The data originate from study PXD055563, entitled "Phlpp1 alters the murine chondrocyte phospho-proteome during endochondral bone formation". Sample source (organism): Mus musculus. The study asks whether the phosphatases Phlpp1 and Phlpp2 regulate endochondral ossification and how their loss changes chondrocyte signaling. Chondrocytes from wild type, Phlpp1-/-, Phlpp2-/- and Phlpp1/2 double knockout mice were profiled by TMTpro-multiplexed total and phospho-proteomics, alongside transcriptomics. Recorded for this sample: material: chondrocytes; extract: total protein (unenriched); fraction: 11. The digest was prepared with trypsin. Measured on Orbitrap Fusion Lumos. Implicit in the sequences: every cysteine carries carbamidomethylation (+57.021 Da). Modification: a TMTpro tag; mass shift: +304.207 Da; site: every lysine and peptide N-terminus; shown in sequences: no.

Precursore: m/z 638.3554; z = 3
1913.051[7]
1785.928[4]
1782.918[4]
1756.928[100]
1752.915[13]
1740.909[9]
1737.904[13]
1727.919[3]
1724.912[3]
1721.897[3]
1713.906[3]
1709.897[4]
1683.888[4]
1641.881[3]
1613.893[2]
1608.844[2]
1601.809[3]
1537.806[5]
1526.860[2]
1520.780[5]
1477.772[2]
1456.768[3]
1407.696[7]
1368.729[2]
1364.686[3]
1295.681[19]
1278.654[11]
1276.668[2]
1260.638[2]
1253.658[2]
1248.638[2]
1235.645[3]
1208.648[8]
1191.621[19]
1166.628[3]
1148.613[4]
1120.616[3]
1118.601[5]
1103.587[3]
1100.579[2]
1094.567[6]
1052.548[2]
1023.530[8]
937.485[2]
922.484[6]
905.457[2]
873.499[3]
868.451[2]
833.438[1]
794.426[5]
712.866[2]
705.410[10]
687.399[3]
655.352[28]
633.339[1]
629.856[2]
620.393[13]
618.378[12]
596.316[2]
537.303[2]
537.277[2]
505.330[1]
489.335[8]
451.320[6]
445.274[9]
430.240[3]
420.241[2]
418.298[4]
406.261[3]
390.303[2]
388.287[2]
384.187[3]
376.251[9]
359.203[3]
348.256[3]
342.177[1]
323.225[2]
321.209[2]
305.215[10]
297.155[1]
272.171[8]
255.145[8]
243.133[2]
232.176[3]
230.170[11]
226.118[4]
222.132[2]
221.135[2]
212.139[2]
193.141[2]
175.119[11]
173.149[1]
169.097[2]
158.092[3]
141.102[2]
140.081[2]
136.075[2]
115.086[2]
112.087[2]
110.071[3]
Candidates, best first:
- ALESPATQRPQASPR: confident, 99%
Molecular formula: C75[13C]7H138N24[15N]2O26; Theoretical neutral mass: 1912.0451 Da; Precursor error: -0.4 ppm; Explained intensity: 46%; Protein's organism: Mus musculus; Precursor neutral mass: 1912.044 Da
Assignments:
* 655.352 = y6+
* 1191.621 = y11-NH3+
* 1295.681 = y12+
* 618.378 = b3+
* 175.119 = y1+
* 1278.654 = y12-NH3+
* 705.410 = b4+
* 305.215 = intact tag
* 376.251 = b1+
* 1023.530 = y9-NH3+
* 1208.648 = y11+
* 255.145 = y2-NH3+
* 489.335 = b2+
* 272.171 = y2+
* 1407.696 = y13-NH3+
* 1913.051 = precursor+
* 922.484 = y8-NH3+
* 1094.567 = y10-NH3+
* 1520.780 = y14-NH3+
* 794.426 = y7-NH3+
* 1537.806 = y14+
* 226.118 = internal PQ
* 430.240 = y4+
* 359.203 = y3+
* 1641.881 = b13+
* 384.187 = internal PQAS
* 1721.897 = b14-NH3+
* 158.092 = y1-NH3+
* 687.399 = b4-H2O+
* 873.499 = b6+
* 348.256 = a1+
* 1613.893 = a13+
* 169.097 = internal PA
* 243.133 = internal LE
* 141.102 = internal PA-CO
* 712.866 = y13++
* 596.316 = y11-NH3++
* 629.856 = b9++
* 112.087 = imm(R-NH3)
* 342.177 = y3-NH3+
* 297.155 = internal PQA